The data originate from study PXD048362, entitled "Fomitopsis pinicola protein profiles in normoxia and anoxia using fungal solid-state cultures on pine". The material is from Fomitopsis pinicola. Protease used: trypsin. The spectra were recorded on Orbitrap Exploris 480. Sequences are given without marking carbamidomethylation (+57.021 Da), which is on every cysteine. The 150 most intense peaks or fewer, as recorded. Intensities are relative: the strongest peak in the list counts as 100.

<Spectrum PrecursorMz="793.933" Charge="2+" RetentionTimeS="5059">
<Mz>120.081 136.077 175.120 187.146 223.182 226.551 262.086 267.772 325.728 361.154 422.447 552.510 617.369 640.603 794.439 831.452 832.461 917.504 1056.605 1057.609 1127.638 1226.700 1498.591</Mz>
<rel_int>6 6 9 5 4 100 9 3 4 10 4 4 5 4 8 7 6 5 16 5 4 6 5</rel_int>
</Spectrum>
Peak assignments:
ion	m/z
y1	175.120
y10	1056.605
y11	1127.638
b2	262.086
b3	361.154
y10 13C	1057.609
Proposed peptides:
#1 M[+15.9949]NVVAPSLTALLGER - strong, 90%
Modified residues: oxidation on M1 | Chemical formula: C68H119N19O22S | Calculated mass: 1585.8498 Da | Bond coverage: 5 of 14 | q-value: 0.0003 | Measured neutral mass: 1585.851 Da | Order not shown by the fragments: M1-N2, P6-E14